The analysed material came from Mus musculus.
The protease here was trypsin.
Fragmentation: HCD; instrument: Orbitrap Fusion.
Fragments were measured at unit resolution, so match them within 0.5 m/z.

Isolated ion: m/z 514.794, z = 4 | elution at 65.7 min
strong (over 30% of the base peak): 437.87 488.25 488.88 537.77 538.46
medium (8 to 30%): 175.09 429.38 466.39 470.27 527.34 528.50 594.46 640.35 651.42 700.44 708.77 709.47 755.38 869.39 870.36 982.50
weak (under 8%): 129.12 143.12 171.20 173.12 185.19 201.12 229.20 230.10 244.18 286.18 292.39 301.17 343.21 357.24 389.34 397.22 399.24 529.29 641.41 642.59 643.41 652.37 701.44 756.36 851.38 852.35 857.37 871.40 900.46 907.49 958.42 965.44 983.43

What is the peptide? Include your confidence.
KDLIGIDNLVTPGREFIR [near certain, 99%]

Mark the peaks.
y1 = 175.09, y6++ = 389.34, y7++ = 437.87, y8++ = 488.25, y9++ = 537.77, y10++ = 594.46, y11++ = 651.42, y12++ = 708.77, b2 = 244.18, b3 = 357.24, b4 = 470.27, b5 = 527.34, b7 = 755.38, b8 = 869.39, b9 = 982.50, b8-H2O = 851.38, b8-NH3 = 852.35, b6 or b12++ = 640.35, b5 iso1 = 528.50, b8 iso1 = 870.36, b9 iso1 = 983.43

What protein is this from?
FERM, ARHGEF and pleckstrin domain-containing protein 1 (Farp1, F8VPU2), residues 748 to 765.

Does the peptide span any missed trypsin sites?
n = 2; after K1 and R14.

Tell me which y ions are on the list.
y1, y6, y7, y8, y9, y10, y11 and y12.

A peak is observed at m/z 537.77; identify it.
Peak m/z 537.77 -> y9++: the last 9 residues (VTPGREFIR), charge 2+.